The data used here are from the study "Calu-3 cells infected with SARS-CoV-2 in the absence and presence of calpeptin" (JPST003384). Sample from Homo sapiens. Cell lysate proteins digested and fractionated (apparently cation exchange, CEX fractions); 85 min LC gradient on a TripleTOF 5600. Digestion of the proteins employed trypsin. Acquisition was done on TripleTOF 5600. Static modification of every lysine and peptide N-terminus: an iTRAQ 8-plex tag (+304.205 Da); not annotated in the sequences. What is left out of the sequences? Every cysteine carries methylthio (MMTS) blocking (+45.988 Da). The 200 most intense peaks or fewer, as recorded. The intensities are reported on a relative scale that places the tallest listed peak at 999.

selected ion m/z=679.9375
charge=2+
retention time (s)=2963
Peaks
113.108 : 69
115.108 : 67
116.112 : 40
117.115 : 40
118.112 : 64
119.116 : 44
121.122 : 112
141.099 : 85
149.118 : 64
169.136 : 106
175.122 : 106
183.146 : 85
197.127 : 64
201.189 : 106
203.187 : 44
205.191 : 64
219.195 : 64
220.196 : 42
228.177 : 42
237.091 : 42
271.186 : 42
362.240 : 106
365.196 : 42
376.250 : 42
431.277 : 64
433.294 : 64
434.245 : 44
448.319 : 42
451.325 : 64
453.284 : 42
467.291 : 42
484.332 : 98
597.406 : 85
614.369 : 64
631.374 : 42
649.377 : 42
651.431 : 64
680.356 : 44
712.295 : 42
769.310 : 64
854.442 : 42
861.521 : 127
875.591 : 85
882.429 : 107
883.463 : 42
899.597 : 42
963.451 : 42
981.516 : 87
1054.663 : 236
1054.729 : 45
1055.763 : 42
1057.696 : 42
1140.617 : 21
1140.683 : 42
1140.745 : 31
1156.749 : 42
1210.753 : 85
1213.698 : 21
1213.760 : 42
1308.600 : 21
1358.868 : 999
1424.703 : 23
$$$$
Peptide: GVTSILPVLR
Certainty: highly likely, 90%
Alternatives: none
Monoisotopic mass: 1357.8600 Da
Precursor error: +0.3 ppm
Share of listed intensity explained: 17%
Backbone bonds with an ion: 3 of 9
From protein: Stalled ribosome sensor GCN1 (GCN1, Q92616)
Residues: 2260-2269
Taxon: Homo sapiens
Neutral mass: 1357.860 Da
Ion assignments: 113.108 tag reporter, 115.108 tag reporter, 116.112 tag reporter, 117.115 tag reporter, 118.112 tag reporter, 119.116 tag reporter, 121.122 tag reporter, 175.122 y1, 362.240 b1, 484.332 y4, 631.374 b4-H2O